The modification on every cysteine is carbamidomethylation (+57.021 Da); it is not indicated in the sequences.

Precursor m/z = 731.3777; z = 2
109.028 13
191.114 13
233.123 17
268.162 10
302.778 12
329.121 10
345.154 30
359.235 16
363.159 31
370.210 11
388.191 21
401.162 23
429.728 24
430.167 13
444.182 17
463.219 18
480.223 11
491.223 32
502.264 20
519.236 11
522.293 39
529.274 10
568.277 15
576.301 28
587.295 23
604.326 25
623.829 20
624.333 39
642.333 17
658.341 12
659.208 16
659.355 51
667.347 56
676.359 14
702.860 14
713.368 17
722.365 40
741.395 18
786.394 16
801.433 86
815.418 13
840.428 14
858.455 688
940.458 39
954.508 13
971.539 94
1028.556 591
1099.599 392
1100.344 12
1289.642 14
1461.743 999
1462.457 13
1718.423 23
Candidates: {"GASFAGLGAAHYALR": 0.99}
PTMs: none; Chemical formula: C66H100N20O18; Theoretical neutral mass: 1460.7524 Da; Error: -7.9 ppm; Explained intensity: 87%; Cleavages seen: 11 of 14
Peak identities: b4-H2O (345.154), y3 (359.235), b4 (363.159), y8++ (429.728), b6 (491.223), y4 (522.293), y12++ (623.829), y5-NH3 (642.333), y13-H2O++ (658.341), y5 (659.355), y13++ (667.347), y14++ (702.860), y6-NH3 (713.368), precursor-H2O++ (722.365), y7 (801.433), y8 (858.455), b11 (940.458), y9-NH3 (954.508), y9 (971.539), y10 (1028.556), y11 (1099.599), precursor (1461.743)

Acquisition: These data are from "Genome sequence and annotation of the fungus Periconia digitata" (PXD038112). Sample origin: Periconia digitata. Conditions of this sample: strain: Y3 (CNCM I-4278); material: mycelium. Cleavage enzyme: trypsin. Instrument of acquisition: timsTOF Pro.